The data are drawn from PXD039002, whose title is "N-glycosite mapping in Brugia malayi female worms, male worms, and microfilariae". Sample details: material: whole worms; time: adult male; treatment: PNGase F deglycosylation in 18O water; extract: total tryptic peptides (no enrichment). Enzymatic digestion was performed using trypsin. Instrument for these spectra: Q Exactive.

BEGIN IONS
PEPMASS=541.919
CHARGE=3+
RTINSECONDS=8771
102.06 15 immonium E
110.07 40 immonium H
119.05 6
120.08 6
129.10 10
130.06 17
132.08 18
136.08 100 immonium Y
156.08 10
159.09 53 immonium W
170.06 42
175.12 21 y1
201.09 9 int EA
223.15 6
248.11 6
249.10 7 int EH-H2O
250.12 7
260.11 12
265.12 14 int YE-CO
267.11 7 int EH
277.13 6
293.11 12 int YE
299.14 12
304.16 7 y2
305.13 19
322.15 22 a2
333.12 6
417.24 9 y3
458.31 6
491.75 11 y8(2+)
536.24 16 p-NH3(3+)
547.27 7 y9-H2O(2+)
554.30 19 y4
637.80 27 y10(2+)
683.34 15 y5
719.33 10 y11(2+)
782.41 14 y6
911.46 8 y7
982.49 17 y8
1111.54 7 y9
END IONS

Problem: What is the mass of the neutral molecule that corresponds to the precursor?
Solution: In daltons, 1622.735, from (m/z − 1.00728) × 3.

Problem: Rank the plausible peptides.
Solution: WYYEAEVEHIER (0.99)

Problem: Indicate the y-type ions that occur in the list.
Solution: y1, y2, y3, y4, y5, y6, y7, y8, y9, y10 and y11.

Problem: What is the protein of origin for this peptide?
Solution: BMA-UNC-68, isoform i; BMA-UNC-68, isoform j (Bma-unc-68, A0A1P6C3Y0), residues 659 to 670.

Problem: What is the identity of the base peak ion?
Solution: m/z 136.08 is immonium Y: the immonium ion of tyrosine.